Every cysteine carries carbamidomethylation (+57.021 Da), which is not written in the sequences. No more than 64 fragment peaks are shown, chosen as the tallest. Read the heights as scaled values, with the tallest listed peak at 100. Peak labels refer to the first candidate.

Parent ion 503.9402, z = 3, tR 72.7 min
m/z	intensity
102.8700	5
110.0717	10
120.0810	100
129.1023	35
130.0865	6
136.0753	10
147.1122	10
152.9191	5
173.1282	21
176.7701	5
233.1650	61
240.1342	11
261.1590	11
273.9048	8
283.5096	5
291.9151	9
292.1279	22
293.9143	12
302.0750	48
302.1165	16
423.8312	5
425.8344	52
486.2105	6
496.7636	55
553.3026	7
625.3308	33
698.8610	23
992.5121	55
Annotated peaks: imm F at 120.08, y(1)-H2O at 129.10, y(1)-NH3 at 130.09, y(1) at 147.11, a(2) at 233.17, b(2) at 261.16, internal-FGS at 292.13, y(9)++ at 496.76, y(10)++ at 553.30, y(12)++ at 625.33, y(13)++ at 698.86, y(9) at 992.51
Proposed sequence: IFGSLPFSRPSSSK
Chance of being right: 0.90
Modifications: none | Formula: C69H108N18O20 | Precursor error: +0.0 ppm | Matched intensity: 65% | Backbone bonds with an ion: 5 of 13 | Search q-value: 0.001 | From protein: Uncharacterized protein At5g13310 (T31B5_130, Q9LYU5) | Residues: 18-31

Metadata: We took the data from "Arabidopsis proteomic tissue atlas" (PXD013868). The biological source of the sample is Arabidopsis thaliana. Sample conditions: strain: Columbia-0; genotype: wild type. The protease used was trypsin. The mass spectrometer used was Q Exactive HF, with HCD as the fragmentation method.